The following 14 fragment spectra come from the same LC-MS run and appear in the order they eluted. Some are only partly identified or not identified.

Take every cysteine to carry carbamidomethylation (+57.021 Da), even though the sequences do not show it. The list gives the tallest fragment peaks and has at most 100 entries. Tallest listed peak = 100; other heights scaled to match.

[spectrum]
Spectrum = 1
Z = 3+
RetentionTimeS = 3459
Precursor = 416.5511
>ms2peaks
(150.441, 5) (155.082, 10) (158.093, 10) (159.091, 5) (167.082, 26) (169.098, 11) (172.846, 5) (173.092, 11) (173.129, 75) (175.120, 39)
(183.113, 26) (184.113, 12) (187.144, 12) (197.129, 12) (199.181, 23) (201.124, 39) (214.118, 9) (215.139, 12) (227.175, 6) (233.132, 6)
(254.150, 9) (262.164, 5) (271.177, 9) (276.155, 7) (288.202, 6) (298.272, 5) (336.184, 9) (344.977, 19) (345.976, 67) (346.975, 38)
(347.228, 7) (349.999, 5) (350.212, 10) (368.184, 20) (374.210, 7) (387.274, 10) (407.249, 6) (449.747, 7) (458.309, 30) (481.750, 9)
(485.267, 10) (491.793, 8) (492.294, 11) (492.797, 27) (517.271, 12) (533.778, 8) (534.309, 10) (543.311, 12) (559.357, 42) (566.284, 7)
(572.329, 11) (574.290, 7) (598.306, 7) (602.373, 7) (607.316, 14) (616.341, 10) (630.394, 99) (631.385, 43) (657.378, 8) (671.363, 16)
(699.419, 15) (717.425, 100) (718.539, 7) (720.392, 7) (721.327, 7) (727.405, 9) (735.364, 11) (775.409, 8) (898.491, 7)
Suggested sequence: VNAGAVHM[+15.9949]YIR selected as M+1, probability 90%
Calculated mass: 1245.6288 Da
Share of listed intensity explained: 17%
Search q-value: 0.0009
Order not shown by the fragments: G4-V6, M8-Y9
Fragment ions:
175.120  y1
368.184  y5^2
671.363  y5-CH4SO
517.271  y9^2
735.364  y5
534.309  y4-CH4SO
485.267  y9-CH4SO^2
158.093  y1-NH3
481.750  y8^2
271.177  y2-NH3
336.184  y5-CH4SO^2
214.118  b2
574.290  y10^2
449.747  y8-CH4SO^2
898.491  y8-CH4SO
598.306  y4
288.202  y2

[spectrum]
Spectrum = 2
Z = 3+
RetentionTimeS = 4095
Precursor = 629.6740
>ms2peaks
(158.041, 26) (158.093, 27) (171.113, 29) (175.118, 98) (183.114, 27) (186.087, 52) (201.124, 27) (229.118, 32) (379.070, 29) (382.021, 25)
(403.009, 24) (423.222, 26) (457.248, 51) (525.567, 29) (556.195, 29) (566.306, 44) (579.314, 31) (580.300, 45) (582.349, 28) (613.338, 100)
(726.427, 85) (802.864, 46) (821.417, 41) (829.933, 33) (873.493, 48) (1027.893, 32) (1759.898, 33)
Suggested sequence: VKQKEDFHFIGVGPAGR selected as M+2, probability 90%
Calculated mass: 1884.0006 Da
Share of listed intensity explained: 47%
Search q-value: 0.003
Order not shown by the fragments: V1-D6, F7-H8, G11-V12, G13-G16
Fragment ions:
613.338  y7
175.118  y1
726.427  y8
457.248  y5
873.493  y9
580.300  b9^2
579.314  y11^2
171.113  IG internal
158.093  y1-NH3

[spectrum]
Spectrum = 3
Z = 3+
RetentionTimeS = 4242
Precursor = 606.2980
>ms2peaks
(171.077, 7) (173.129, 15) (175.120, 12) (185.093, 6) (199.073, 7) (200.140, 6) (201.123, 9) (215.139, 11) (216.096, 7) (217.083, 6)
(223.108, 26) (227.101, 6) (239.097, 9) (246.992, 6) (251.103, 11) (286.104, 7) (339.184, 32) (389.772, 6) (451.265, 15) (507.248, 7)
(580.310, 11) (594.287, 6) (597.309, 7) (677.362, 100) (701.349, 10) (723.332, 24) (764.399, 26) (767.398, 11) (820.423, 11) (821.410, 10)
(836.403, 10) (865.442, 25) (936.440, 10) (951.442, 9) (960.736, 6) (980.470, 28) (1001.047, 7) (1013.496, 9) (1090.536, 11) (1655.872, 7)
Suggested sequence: SYKESQIDTSPEYLR selected as M+1, probability 99%
Calculated mass: 1814.8687 Da
Share of listed intensity explained: 64%
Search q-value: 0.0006
Order not shown by the fragments: S1-Y2, K3-Q6, Y13-L14
Fragment ions:
677.362  y5
339.184  y5^2
980.470  y8
223.108  a2
764.399  y6
865.442  y7
723.332  b6
451.265  y3
175.120  y1
251.103  b2
580.310  y4
951.442  b8
199.073  ES-H2O internal
216.096  SQ internal
227.101  PE internal
217.083  ES internal
185.093  SP internal

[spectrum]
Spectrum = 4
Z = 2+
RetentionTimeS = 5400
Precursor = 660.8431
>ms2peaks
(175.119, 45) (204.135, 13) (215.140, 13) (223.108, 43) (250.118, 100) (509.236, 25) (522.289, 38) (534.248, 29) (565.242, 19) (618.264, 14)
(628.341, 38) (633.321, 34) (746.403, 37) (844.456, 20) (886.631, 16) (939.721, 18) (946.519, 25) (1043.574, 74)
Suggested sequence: NYPSILVGGTN[+0.9840]GK, probability 95%
Calculated mass: 1319.6721 Da
Share of listed intensity explained: 61%
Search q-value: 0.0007
Order not shown by the fragments: N1-Y2, S4-I5, G9-N11, G12-K13
Fragment ions:
250.118  a2
1043.574  y11
522.289  y11^2
746.403  y8
633.321  y7
534.248  y6
946.519  y10
844.456  b8
204.135  y2

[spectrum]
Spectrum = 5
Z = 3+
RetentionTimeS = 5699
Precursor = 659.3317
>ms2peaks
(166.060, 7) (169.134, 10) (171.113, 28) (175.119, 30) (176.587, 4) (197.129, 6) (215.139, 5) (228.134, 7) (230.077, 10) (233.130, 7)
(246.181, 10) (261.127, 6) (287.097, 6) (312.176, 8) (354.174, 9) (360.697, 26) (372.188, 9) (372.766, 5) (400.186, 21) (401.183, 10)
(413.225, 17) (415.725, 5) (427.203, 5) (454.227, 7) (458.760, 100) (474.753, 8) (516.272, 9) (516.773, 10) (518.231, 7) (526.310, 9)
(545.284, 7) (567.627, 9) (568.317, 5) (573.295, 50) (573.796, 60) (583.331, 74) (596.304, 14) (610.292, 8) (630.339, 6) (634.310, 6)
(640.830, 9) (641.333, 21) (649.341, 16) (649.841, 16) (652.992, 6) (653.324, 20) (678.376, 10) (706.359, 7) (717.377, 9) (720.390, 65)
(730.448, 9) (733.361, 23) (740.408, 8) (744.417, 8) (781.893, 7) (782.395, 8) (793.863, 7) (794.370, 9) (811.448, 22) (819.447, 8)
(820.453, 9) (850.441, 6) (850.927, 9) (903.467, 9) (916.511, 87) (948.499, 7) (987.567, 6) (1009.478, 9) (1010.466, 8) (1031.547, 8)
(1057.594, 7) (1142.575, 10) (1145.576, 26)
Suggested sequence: QFHETADVVHAVEHSLR selected as M+1, probability 90%
Calculated mass: 1973.9708 Da
Share of listed intensity explained: 15%
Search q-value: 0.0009
Order not shown by the fragments: Q1-F2, T5-V9, E13-L16
Fragment ions:
175.119  y1
811.448  y7
641.333  y5
653.324  prec-NH3^3
717.377  y13^2
1009.478  b9-H2O
740.408  y6
474.753  y8^2
1010.466  b9-NH3
782.395  y14^2 13C
948.499  y8
781.893  y14^2
652.992  prec-H2O^3
850.441  y15^2

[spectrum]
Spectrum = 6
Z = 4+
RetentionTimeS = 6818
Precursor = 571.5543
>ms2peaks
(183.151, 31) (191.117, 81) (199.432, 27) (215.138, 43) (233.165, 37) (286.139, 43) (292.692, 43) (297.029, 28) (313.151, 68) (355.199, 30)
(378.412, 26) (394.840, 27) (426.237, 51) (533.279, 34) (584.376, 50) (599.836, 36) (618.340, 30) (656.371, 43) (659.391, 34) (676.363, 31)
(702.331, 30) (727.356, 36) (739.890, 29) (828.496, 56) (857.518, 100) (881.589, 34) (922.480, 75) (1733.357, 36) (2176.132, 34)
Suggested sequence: SKSPYLMYPEKEPFPILNK selected as M+2, probability 60%
Fragment ions:
828.496  y7
584.376  y5
656.371  y11^2
292.692  y5^2
286.139  b3-NH3
727.356  b12^2
2176.132  y18-H2O
676.363  b6
355.199  PEK internal

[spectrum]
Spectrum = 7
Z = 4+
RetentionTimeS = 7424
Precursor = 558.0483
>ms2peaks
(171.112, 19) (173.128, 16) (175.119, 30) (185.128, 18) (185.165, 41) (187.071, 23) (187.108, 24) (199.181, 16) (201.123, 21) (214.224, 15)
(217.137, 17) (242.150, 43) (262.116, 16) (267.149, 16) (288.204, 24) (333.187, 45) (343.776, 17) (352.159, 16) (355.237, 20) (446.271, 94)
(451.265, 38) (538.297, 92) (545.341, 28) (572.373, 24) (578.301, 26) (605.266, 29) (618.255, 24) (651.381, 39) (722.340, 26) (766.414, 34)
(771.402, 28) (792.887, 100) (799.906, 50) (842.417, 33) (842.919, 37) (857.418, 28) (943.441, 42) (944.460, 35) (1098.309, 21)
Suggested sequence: DVHIKEDERYALDVVLASR selected as M+1, probability 90%
Calculated mass: 2227.1597 Da
Share of listed intensity explained: 32%
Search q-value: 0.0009
Order not shown by the fragments: D1-H3, I4-D13, A17-S18
Fragment ions:
792.887  b13^2
446.271  y4
333.187  y3
842.919  b14^2 13C
842.417  b14^2
175.119  y1
545.341  y5
187.108  a2
352.159  b3

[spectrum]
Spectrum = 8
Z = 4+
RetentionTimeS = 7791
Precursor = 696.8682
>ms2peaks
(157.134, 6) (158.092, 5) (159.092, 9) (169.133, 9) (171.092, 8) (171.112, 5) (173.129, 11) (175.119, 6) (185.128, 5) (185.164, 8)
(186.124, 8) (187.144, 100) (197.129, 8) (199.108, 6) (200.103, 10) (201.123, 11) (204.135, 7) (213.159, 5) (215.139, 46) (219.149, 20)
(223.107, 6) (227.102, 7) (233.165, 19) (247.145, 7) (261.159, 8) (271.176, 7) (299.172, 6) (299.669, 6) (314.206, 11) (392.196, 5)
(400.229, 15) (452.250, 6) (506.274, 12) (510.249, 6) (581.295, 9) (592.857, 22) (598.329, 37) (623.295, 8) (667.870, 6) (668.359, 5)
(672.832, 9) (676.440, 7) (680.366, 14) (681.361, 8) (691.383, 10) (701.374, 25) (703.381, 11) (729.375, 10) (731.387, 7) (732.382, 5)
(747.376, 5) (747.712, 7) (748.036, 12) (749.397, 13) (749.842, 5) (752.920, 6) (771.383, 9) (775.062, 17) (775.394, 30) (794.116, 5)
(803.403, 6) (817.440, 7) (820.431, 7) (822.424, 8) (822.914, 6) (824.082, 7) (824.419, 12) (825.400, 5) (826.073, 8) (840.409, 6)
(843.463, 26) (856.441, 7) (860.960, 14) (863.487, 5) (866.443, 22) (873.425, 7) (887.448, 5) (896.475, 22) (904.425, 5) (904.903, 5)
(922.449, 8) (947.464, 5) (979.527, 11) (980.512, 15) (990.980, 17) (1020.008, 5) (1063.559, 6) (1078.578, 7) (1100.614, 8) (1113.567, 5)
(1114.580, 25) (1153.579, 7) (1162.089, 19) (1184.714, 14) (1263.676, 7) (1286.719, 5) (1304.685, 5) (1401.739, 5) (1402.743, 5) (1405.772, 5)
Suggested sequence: TIVFPSTGQHGKEPPEVLWVETFGK selected as M+1, probability 99%
Calculated mass: 2782.4330 Da
Share of listed intensity explained: 37%
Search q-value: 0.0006
Order not shown by the fragments: T1-I2, S6-E13, P15-E16, T22-F23, G24-K25
Fragment ions:
187.144  a2
215.139  b2
775.394  y21^3 13C
701.374  y12^2
866.443  y7
1162.089  y21^2
775.062  y21^3
680.366  y6
824.419  y22^3 13C
314.206  b3
979.527  y8
159.092  W immonium
581.295  y5
197.129  b2-H2O
186.124  y2-H2O
1078.578  y9
1153.579  y21-NH3^2
824.082  y22^3
731.387  b14-H2O^2
204.135  y2
452.250  y4
1113.567  y20^2
1304.685  y11
1402.743  y12 13C
1401.739  y12

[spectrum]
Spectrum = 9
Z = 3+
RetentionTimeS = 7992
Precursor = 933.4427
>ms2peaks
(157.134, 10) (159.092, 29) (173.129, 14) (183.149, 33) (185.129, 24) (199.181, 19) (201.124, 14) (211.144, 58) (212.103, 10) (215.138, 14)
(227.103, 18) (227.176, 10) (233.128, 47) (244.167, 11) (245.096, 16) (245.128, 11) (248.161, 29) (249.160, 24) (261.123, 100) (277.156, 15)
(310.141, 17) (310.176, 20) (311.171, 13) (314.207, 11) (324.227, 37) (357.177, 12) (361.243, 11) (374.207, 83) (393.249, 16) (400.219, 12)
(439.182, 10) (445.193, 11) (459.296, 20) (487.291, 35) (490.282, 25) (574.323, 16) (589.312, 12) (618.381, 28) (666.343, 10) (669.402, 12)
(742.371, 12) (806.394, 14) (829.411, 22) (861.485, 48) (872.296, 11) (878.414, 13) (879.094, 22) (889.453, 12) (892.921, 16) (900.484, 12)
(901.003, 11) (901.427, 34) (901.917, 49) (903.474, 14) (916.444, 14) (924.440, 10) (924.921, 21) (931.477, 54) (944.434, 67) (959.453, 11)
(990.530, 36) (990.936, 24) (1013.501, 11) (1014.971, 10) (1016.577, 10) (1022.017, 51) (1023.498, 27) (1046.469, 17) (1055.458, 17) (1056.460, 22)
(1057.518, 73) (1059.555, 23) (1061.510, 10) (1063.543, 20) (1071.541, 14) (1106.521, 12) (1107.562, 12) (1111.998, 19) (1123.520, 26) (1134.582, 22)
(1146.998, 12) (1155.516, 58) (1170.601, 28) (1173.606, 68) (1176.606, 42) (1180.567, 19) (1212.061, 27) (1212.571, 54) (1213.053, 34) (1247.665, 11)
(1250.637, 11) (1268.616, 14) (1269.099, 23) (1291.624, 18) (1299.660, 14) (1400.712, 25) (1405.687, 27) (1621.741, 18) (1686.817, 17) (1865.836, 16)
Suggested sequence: YPIISIEDPM[+15.9949]SENDWEGWKEITK selected as M+2, probability 99%
Calculated mass: 2795.3000 Da
Share of listed intensity explained: 42%
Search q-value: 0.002
Order not shown by the fragments: P9-M10, S11-E12, G17-W18, T22-K23
Fragment ions:
261.123  b2
374.207  b3
1155.516  y19^2
1212.571  y20^2 13C
931.477  b8
861.485  y7
233.128  a2
1176.606  y9
324.227  PII internal
990.530  y8
487.291  b4
159.092  W immonium
248.161  y2
618.381  y5
1212.061  y20^2
1405.687  y11
1123.520  y19-CH4SO^2
490.282  y4
990.936  y16^2
459.296  a4
1111.998  y18^2
1621.741  y13
1291.624  y10
1055.458  y17^2
574.323  b5
1865.836  y15
878.414  y22^3
1146.998  y19-NH3^2
669.402  b6-H2O
361.243  y3
314.207  IIS internal
445.193  SIED internal

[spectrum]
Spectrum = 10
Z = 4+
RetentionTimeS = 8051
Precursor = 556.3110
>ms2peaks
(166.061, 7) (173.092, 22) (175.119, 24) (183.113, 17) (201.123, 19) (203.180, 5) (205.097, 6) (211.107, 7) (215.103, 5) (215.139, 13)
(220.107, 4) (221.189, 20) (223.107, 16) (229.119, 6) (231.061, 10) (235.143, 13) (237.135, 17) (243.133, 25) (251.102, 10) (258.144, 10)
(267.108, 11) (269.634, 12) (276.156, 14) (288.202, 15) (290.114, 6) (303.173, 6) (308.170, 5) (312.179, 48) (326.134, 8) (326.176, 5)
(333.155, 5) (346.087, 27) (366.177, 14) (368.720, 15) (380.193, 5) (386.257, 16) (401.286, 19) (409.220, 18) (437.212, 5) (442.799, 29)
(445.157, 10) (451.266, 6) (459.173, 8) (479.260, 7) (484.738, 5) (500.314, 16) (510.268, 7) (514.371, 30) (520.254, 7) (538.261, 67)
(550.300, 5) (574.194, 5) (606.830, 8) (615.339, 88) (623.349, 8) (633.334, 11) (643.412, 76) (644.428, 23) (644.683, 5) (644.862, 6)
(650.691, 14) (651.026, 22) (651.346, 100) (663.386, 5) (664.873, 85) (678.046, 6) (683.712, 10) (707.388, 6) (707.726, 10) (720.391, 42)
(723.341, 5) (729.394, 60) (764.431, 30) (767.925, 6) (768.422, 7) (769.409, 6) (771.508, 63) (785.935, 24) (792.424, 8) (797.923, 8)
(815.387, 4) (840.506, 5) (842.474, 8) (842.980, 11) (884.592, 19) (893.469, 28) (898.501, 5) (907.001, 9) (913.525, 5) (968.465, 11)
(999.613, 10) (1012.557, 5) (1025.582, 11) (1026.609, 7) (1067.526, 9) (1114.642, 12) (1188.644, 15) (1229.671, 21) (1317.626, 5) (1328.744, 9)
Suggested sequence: TAVHEILEVDDDIKELIIR selected as M+1, probability 90%
Calculated mass: 2220.2002 Da
Share of listed intensity explained: 77%
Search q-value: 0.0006
Order not shown by the fragments: none
Fragment ions:
651.346  b6
615.339  y10^2
664.873  y11^2
643.412  y5
538.261  b5
771.508  y6
729.394  y12^2
720.391  y12-H2O^2
514.371  y4
764.431  b7
442.799  y7^2
893.469  b8
346.087  DDD internal
243.133  EI internal
175.119  y1
785.935  y13^2
651.026  y16^3 13C
173.092  b2
1229.671  y10
884.592  y7
201.123  EV-CO internal
401.286  y3
409.220  b4
237.135  VH internal
500.314  y8^2
386.257  y6^2
288.202  y2
366.177  VHE internal
650.691  y16^3
215.139  EI-CO internal
269.634  b5^2
1114.642  y9
842.980  y14^2 13C
633.334  b6-H2O
267.108  HE internal
445.157  VDDD internal
683.712  y17^3
707.726  y18^3 13C
258.144  KE internal
999.613  y8
231.061  DD internal
1328.744  y11
907.001  y15^2
842.474  y14^2
623.349  a6
459.173  EVDD internal
606.830  y10-NH3^2
510.268  a5
479.260  VHEI internal
520.254  b5-H2O
211.107  EV-H2O internal
229.119  EV internal
707.388  y18^3
308.170  AVH internal
326.176  b6^2
437.212  AVHE internal
215.103  VD internal
380.193  HEI internal

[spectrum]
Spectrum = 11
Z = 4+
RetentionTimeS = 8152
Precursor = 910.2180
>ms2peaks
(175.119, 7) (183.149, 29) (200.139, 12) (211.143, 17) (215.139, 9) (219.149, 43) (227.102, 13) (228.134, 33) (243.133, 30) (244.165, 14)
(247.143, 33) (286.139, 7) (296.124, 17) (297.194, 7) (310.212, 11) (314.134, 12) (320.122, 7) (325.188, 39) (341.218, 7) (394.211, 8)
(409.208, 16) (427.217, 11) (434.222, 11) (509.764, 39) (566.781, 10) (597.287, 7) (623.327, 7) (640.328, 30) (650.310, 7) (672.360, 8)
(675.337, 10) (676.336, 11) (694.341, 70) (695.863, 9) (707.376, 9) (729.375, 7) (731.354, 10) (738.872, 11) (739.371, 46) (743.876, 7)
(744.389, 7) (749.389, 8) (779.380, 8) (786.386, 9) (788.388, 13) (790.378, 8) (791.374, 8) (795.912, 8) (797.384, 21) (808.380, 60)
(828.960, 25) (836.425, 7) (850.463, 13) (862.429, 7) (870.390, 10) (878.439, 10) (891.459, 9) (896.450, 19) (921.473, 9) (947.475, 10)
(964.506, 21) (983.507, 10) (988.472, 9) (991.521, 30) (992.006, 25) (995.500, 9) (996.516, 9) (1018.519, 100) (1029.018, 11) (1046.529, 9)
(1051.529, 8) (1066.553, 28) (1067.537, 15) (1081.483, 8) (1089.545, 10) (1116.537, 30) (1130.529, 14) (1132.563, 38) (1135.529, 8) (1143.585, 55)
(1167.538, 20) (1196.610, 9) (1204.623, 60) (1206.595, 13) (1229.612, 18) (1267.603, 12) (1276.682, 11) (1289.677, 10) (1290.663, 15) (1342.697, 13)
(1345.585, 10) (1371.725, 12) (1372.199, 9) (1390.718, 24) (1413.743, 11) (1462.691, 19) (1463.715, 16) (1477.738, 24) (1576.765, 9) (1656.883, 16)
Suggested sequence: FVFSSSAAVYGIPESIPVKEDAPLNPINPYGETK selected as M+1, probability 99%
Calculated mass: 3635.8399 Da
Share of listed intensity explained: 54%
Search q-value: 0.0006
Order not shown by the fragments: F1-V2, S4-A8, P13-I16, P17-D21, G31-K34
Fragment ions:
1018.519  y9
694.341  y6
808.380  y7
1204.623  y22^2
219.149  a2
509.764  y9^2
325.188  PLN internal
1132.563  y10
247.143  b2
228.134  LN internal
1116.537  b11
640.328  PVKEDA internal
991.521  y18^2
183.149  IP-CO internal
797.384  b8
896.450  b9
1229.612  b12
211.143  IP internal
296.124  PES-H2O internal
1342.697  y12
227.102  PE internal
314.134  PES internal
200.139  LN-CO internal
434.222  y4
427.217  IPES internal
310.212  IPV internal
676.336  y6-H2O
1413.743  y13
878.439  b9-H2O
566.781  y10^2
1289.677  y24^2
1196.610  b23^2
1046.529  b20-NH3^2
921.473  y8
707.376  y13^2
394.211  b3
779.380  b8-H2O
791.374  y7-H2O 13C
790.378  y7-H2O
597.287  y5
623.327  y11^2

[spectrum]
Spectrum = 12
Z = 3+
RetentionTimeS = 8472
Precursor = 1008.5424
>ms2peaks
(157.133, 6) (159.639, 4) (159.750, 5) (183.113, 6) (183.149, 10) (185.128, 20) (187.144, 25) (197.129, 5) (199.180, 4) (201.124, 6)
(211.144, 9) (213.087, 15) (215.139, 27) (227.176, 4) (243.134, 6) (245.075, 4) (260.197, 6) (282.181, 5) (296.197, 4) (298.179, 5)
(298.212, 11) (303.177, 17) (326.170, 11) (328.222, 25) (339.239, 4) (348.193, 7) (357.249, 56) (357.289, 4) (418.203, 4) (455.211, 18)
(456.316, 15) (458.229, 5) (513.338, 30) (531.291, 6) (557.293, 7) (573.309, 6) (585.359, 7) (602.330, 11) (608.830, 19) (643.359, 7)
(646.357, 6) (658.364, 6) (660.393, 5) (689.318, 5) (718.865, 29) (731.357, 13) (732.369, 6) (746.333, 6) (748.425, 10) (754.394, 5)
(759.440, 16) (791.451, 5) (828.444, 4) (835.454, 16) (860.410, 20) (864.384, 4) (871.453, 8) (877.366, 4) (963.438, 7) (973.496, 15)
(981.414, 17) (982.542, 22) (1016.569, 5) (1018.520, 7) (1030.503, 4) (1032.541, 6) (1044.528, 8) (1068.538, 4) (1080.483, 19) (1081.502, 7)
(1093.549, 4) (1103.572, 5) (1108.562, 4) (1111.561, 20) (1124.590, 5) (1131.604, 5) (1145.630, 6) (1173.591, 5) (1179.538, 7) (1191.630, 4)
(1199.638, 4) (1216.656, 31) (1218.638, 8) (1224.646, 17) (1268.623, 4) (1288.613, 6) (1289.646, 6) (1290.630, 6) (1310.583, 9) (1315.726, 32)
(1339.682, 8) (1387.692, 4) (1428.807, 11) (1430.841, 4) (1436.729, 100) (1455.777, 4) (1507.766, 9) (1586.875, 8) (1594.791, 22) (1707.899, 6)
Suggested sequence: IALFTNVKEEAVISAPDLEFSYEVPLK selected as M+1, probability 99%
Calculated mass: 3021.5951 Da
Share of listed intensity explained: 58%
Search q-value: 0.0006
Order not shown by the fragments: I1-A2, F4-V7, E19-F20, L26-K27
Fragment ions:
1436.729  y12
357.249  y3
1315.726  b12
1216.656  b11
718.865  y12^2
215.139  LE-CO internal
1594.791  y14
185.128  b2
1111.561  y9
608.830  b11^2
455.211  PDLE internal
1224.646  y10
835.454  y7
759.440  b7
456.316  y4
213.087  PD internal
298.212  b3
326.170  PDL internal
1428.807  b13
748.425  y6
183.149  PL-CO internal
1507.766  y13
211.144  PL internal
1586.875  b15
1339.682  y11
585.359  y5
658.364  b12^2
183.113  IS-H2O internal
243.134  LE internal
157.133  a2
1145.630  b10
1707.899  y15
201.124  IS internal
260.197  y2
573.309  b10^2
754.394  y13^2
197.129  VP internal
1016.569  b9
1068.538  y19^2
1199.638  b11-NH3
1093.549  y9-H2O
339.239  y3-H2O

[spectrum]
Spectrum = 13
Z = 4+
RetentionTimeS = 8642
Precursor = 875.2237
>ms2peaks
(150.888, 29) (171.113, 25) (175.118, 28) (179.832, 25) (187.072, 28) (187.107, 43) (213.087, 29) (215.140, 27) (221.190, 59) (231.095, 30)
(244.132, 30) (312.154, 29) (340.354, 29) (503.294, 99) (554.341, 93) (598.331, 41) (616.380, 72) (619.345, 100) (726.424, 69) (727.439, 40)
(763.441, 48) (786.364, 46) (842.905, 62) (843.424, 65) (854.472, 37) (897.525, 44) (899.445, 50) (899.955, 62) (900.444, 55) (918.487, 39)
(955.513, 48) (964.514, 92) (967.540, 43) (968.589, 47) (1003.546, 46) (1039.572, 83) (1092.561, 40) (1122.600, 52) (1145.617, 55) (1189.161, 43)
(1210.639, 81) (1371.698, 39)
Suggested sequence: KYDVLPPYPDVSVLIHQIPGGMISNFISQLR selected as M+1, probability 90%
Calculated mass: 3495.8588 Da
Share of listed intensity explained: 32%
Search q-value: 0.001
Order not shown by the fragments: K1-L5, P6-I18, P19-M22, S24-N25, S28-L30
Fragment ions:
619.345  b5
503.294  y4
964.514  y8
1039.572  b18^2
1210.639  b22^2
616.380  y5
763.441  y6
1003.546  y18-H2O^2
312.154  PDV internal
175.118  y1

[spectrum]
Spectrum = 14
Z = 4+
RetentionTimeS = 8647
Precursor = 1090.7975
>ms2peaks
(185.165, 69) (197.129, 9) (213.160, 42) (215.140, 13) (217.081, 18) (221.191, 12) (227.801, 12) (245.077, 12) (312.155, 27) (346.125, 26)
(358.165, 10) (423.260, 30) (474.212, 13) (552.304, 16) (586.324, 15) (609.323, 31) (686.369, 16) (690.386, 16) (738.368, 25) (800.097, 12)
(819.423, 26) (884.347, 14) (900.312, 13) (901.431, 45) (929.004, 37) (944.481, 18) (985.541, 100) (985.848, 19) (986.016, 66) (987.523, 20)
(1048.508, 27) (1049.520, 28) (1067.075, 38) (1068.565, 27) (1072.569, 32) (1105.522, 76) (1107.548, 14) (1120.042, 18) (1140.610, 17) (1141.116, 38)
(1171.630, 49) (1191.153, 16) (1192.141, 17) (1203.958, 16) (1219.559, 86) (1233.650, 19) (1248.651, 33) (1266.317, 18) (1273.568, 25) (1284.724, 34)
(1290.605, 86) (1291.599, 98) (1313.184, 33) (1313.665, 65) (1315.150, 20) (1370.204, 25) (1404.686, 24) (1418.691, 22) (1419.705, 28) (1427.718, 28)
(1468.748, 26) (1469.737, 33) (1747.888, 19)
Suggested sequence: KVLADYEGPVVITEDKVIYFTDELDTLANGFYEGEYIK selected as M+3, probability 95%
Calculated mass: 4356.1617 Da
Share of listed intensity explained: 67%
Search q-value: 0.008
Order not shown by the fragments: K1-Y6, G8-V10, T13-V17, L24-L27, Y36-K38
Fragment ions:
985.541  b18^2
1291.599  y22-H2O^2
1290.605  y11
1219.559  y10
1105.522  y9
185.165  VL-CO internal
1171.630  b11
901.431  y7
213.160  VL internal
1141.116  b20^2 13C
1067.075  b19^2
929.004  b17^2
1284.724  b12
1313.184  b23^2
1248.651  b22^2
1072.569  b10
609.323  y5
423.260  y3
1049.520  y8 13C
1048.508  y8
819.423  b7
346.125  TED internal
1468.748  b26-H2O^2
1273.568  y11-NH3
738.368  y6
1418.691  b25-NH3^2
217.081  TD internal
1140.610  b20^2
690.386  b6
552.304  y4
1191.153  b21^2
586.324  b11^2
215.140  IT internal
245.077  ED internal
197.129  PV internal

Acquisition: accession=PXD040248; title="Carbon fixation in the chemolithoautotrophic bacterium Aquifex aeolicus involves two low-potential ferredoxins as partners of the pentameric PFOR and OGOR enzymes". The sample material stems from Aquifex aeolicus. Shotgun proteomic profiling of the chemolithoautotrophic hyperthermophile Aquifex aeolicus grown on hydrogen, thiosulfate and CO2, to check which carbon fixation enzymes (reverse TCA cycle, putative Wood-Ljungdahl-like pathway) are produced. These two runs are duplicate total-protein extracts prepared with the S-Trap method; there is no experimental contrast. Sample conditions: strain: VF5; material: cells; medium: SME mineral medium with H2/CO2 and thiosulfate; time: late exponential phase; extract: soluble fraction. The peptides come from proteins digested with trypsin. Acquired on Q Exactive with HCD.